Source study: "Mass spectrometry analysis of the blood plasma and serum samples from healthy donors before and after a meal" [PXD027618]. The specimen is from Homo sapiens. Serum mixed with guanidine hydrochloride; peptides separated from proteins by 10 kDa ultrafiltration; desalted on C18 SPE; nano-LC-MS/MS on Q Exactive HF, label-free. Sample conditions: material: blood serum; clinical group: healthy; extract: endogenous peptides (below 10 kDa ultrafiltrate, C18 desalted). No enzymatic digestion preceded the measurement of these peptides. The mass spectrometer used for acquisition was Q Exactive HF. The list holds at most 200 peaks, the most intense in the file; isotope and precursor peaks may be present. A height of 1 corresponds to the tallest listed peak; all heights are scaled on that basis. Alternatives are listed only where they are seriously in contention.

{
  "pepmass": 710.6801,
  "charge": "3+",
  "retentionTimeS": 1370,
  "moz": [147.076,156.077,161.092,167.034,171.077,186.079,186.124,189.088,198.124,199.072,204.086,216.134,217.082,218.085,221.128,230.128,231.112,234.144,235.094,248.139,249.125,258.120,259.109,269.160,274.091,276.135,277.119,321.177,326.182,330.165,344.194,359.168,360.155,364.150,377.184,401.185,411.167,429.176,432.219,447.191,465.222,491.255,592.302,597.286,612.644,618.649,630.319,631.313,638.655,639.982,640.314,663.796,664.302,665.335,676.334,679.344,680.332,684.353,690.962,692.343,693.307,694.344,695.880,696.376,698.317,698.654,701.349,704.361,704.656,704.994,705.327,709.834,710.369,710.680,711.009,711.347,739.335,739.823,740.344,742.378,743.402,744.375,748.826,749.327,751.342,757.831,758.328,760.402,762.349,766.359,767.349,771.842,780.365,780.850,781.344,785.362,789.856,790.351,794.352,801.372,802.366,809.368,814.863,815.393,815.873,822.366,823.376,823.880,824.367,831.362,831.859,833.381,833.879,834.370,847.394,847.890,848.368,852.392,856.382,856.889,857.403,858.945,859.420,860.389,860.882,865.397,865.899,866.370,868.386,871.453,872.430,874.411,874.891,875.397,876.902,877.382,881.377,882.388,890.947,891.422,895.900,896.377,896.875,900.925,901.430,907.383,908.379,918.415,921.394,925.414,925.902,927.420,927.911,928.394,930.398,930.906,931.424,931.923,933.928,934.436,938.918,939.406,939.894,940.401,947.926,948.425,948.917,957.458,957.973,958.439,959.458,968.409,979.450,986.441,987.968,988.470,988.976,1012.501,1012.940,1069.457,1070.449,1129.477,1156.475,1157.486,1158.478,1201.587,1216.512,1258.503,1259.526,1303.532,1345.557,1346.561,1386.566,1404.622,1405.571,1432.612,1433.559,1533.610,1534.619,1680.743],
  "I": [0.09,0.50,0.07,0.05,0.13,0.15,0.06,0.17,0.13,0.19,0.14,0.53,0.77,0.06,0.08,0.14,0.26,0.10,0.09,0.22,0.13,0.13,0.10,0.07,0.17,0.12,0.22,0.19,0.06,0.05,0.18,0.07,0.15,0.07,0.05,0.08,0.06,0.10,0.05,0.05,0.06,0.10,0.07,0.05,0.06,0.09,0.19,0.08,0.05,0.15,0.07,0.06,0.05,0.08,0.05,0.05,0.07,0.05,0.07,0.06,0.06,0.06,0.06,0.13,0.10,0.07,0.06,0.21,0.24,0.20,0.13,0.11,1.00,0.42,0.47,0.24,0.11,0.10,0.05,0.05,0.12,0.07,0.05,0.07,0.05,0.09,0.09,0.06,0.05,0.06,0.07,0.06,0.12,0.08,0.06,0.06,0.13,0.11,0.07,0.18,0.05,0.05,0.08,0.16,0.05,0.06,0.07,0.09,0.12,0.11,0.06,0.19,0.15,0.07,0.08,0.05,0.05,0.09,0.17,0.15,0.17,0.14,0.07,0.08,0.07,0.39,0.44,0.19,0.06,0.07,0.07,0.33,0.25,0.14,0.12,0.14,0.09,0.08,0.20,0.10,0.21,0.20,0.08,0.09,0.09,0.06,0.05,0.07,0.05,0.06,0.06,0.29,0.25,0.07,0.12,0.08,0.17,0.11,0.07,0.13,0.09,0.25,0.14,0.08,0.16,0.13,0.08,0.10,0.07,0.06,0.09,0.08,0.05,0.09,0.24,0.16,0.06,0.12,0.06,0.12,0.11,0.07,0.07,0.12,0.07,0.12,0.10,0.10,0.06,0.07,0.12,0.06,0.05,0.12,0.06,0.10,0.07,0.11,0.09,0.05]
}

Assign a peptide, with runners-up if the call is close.
SELANARDESKKTANDMIH [high, 99%]

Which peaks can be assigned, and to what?
156.077 is y1, 269.160 is y2, 258.120 is y4++, 401.185 is y7++, 465.222 is y8++, 865.397 is y15++, 900.925 is y16++, 957.458 is y17++, 217.082 is b2, 330.165 is b3, 742.378 is b7, 857.403 is b8, 986.441 is b9, 1201.587 is b11, 665.335 is b12++, 931.424 is b17++, 987.968 is b18++, 199.072 is b2-H2O, 979.450 is b18-NH3++, 189.088 is a2, 704.656 is p-H2O+++, 218.085 is b2 M+1, 704.994 is p-H2O+++ M+1, 705.327 is p-H2O+++ M+2, 865.899 is y15++ M+1, 901.430 is y16++ M+1, 931.923 is b17++ M+1, 988.470 is b18++ M+1, 988.976 is b18++ M+2

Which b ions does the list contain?
b2, b3, b7, b8, b9, b11, b12, b17 and b18.

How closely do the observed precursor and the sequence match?
The theoretical value, m/z 710.6797, yields a relative error of +0.6 ppm.

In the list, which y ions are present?
y1, y2, y4, y7, y8, y15, y16 and y17.

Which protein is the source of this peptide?
Moesin (MSN, P26038), residues 527 to 545.